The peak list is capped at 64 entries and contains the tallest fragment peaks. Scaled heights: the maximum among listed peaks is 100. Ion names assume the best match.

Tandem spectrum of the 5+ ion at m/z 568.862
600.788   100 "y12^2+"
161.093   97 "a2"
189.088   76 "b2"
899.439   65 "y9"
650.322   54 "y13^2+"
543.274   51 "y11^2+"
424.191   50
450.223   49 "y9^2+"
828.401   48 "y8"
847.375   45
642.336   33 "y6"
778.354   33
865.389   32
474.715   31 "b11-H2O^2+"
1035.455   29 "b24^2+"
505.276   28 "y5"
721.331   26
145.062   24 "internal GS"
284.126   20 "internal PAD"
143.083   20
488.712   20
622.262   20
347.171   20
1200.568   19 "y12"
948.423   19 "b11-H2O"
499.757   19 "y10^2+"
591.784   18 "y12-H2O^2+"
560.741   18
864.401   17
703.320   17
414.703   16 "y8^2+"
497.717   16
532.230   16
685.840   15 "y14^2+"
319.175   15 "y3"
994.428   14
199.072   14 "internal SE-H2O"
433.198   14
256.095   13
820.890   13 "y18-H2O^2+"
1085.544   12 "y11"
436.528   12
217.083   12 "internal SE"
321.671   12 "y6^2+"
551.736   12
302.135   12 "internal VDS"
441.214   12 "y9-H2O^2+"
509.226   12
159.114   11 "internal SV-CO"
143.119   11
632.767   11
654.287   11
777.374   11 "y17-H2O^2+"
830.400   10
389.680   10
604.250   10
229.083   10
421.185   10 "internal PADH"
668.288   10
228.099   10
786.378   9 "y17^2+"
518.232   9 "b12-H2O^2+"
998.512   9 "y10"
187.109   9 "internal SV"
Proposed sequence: TSPADHGGSVGSESGGSAVDSVAGEHSVSGR
ID confidence: strong
Calculated mass: 2839.2605 Da
Matched intensity: 66%
Bond coverage: 13 of 30
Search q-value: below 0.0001
Measured neutral mass: 2839.274 Da
Residues whose order the peaks leave open: T1-S2, P3-S14, G15-S17, S27-V28, S29-R31

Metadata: Proteins were proteolysed with trypsin. Measured on Orbitrap Exploris 480 (HCD).